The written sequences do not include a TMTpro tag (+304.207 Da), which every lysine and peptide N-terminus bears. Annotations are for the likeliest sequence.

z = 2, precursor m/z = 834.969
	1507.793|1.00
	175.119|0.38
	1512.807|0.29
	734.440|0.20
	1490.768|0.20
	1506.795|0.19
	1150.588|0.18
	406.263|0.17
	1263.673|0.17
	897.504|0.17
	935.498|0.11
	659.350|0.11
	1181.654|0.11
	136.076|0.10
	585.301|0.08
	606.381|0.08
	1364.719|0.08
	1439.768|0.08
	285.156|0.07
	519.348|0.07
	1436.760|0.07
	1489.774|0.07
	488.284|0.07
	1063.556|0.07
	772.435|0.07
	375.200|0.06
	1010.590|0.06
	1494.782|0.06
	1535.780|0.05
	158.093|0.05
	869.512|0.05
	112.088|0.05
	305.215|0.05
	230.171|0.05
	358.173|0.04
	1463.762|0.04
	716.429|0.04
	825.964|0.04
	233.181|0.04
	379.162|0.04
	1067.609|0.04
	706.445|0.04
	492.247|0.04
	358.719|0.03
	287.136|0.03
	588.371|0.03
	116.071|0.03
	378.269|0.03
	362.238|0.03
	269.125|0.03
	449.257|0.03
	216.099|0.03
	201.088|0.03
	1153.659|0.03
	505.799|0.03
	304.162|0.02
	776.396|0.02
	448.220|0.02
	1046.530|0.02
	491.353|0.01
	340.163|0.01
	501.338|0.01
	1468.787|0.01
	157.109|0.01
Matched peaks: 175.119 [y1+ +R], 304.162 [y2+ +E], 375.200 [y3+ +A], 488.284 [y4+ +I], 659.350 [y6+ +GN], 772.435 [y7+ +L], 935.498 [y8+ +Y], 1063.556 [y9+ +Q], 1150.588 [y10+ +S], 1263.673 [y11+ +L], 406.263 [b1+ +T], 519.348 [b2+ +L], 606.381 [b3+ +S], 734.440 [b4+ +Q], 897.504 [b5+ +Y], 1010.590 [b6+ +L], 1067.609 [b7+ +G], 1181.654 [b8+ +N], 157.109 [y1-H2O+], 158.093 [y1-NH3+], 287.136 [y2-NH3+], 358.173 [y3-NH3+], 585.301 [y5-NH3+], 1046.530 [y9-NH3+], 501.338 [b2-H2O+], 588.371 [b3-H2O+], 716.429 [b4-H2O+], 378.269 [a1+], 491.353 [a2+], 706.445 [a4+], 869.512 [a5+], 1153.659 [a8+], 825.964 [parent-H2O++], 201.088 [int. AE], 216.099 [int. SQ], 285.156 [int. LGN], 379.162 [int. SQY], 448.220 [int. YLGN], 492.247 [int. LSQY], 112.088 [imm. R-NH3], 136.076 [imm. Y], 305.215 [whole tag]
Likeliest peptide: TLSQYLGNIAER
Est. probability: 99%
Theoretical neutral mass: 1667.9167 Da; Explained intensity: 56%; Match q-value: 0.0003; Protein: Collagen alpha-5(VI) chain (Col6a5, A6H584); Neutral mass: 1667.923 Da; Order not fixed by the main ion series: none

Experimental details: Species: Mus musculus. The sample: run type: fraction series; material: white adipose tissue; fraction: basic pH reverse phase fraction 40. Peptides were produced with trypsin as the protease. Instrument and fragmentation method: Q Exactive HF, HCD.